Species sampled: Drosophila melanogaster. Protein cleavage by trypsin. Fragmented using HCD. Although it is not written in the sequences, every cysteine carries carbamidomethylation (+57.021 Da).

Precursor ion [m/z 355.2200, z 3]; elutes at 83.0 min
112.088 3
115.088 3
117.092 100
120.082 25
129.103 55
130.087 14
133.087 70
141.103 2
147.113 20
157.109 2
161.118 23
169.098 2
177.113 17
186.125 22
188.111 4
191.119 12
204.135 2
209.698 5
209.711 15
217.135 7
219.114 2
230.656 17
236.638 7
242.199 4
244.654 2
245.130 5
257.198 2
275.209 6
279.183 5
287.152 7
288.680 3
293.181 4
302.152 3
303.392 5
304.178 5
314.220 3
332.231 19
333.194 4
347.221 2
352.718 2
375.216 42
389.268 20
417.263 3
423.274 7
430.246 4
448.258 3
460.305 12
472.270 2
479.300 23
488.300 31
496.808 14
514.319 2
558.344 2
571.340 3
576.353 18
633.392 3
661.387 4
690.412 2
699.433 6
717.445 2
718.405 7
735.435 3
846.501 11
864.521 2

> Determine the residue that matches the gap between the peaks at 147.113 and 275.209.
Gap of 128.096 observed, consistent with residue mass 128.095 for lysine (K).

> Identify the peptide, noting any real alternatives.
AFRIPFGKK (99%)

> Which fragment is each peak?
- 147.113: y(1) +K
- 275.209: y(2) +K
- 332.231: y(3) +G
- 479.300: y(4) +F
- 576.353: y(5) +P
- 288.680: y(5)++
- 423.274: y(7)++ +RI
- 496.808: y(8)++ +F
- 219.114: b(2) +AF
- 375.216: b(3) +R
- 188.111: b(3)++
- 488.300: b(4) +I
- 244.654: b(4)++
- 293.181: b(5)++ +P
- 129.103: y(1)-H2O
- 130.087: y(1)-NH3
- 257.198: y(2)-H2O
- 314.220: y(3)-H2O
- 191.119: a(2)
- 347.221: a(3)
- 460.305: a(4)
- 302.152: int. PFG
- 333.194: int. FGK
- 417.263: int. FRI
- 430.246: int. PFGK
- 514.319: int. FRIP
- 112.088: imm(R-NH3)
- 120.082: imm(F)

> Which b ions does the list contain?
b2, b3, b4 and b5.

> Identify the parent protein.
GEO11443p1 (UQCR-6.4, Q500Y7), residues 2 to 10.

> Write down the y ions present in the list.
y1, y2, y3, y4, y5, y7 and y8.

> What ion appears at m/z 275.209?
m/z 275.209 is assigned as y(2), that is, the last 2 residues (KK), charge 1+.